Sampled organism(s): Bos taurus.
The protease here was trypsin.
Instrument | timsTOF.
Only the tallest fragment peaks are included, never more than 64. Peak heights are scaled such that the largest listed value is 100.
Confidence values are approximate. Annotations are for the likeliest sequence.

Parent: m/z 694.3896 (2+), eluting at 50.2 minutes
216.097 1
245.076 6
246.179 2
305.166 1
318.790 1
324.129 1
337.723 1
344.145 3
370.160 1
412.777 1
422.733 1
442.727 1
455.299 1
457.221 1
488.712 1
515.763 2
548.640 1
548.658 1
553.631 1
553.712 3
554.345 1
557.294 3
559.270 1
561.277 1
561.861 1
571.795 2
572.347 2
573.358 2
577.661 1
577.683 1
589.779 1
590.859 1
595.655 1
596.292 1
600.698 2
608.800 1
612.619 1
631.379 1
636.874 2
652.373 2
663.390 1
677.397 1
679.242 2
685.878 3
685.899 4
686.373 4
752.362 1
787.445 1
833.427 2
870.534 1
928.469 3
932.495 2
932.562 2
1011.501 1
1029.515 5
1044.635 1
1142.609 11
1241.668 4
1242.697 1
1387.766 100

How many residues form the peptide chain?
Number of residues: 12.

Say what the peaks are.
b2 (245.076) | y2 (246.179) | b3 (344.145) | b4 (457.221) | b10++ (571.795) | y10++ (572.347) | y11++ (636.874) | prec-NH3++ (685.878) | prec-NH3++ isotope (686.373) | b8 (928.469) | b9-H2O (1011.501) | b9 (1029.515) | y9 (1044.635) | b10 (1142.609) | b11 (1241.668) | prec (1387.766)

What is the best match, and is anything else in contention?
DEVITRVDTIVK
Assignment confidence: high

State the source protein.
Integrin beta-5 (ITGB5, P80747), residues 664 to 675 (shared; other genes: 2).

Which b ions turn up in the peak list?
b2, b3, b4, b8, b9, b10 and b11.

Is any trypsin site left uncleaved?
1 in total, after R6.